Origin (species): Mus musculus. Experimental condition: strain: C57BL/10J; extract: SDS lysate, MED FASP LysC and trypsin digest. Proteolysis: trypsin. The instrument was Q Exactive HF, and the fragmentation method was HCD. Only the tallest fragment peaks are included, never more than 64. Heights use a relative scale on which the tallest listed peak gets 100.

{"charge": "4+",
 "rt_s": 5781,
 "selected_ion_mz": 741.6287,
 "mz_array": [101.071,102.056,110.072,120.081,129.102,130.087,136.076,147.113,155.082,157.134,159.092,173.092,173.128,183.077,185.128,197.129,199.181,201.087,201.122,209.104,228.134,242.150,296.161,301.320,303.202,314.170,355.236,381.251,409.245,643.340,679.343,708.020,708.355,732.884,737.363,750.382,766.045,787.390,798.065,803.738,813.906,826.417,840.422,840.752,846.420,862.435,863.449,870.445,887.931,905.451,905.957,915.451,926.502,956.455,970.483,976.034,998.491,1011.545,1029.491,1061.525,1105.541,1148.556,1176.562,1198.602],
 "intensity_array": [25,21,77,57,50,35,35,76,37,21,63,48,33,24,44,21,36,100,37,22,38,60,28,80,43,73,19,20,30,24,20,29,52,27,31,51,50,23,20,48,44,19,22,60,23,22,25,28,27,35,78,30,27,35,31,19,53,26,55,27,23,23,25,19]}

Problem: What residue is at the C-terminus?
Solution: Lysine, i.e. K.

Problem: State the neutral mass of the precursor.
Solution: The calculation (m/z − 1.00728) × 4 returns 2962.486 Da.

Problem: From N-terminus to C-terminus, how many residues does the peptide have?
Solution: It contains 28 residues.

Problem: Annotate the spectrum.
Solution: y1 (147.113), y3 (303.202), y6 (643.340), y8 (787.390), y10 (915.451), y11 (1029.491), y12 (1176.562), y17^2 (887.931), y18^2 (956.455), y20^2 (1061.525), y20^3 (708.020), y22^2 (1148.556), y22^3 (766.045), y23^3 (803.738), y24^3 (846.420), b2 (201.087), b3 (314.170), y1-H2O (129.102), y1-NH3 (130.087), y9-H2O (840.422), b2-H2O (183.077), b3-H2O (296.161), b4-H2O (409.245), a1 (102.056), a2 (173.092), AL-CO internal (157.134), LS-CO internal (173.128), AL internal (185.128), LS internal (201.122), LQ internal (242.150), LLQ internal (355.236), imm(Q) (101.071), imm(H) (110.072), imm(F) (120.081), y20^3 13C (708.355)

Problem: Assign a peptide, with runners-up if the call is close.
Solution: {"EALLQLSSPLHFVNTHFNGAGSPQDGVK": "99%"}

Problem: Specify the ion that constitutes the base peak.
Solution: What appears at m/z 201.087 is b2, namely the first 2 residues (EA), charge 1+.

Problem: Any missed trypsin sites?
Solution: Zero missed sites.

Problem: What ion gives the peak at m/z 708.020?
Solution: m/z 708.020 = y20^3; the last 20 residues (PLHFVNTHFNGAGSPQDGVK), charge 3+.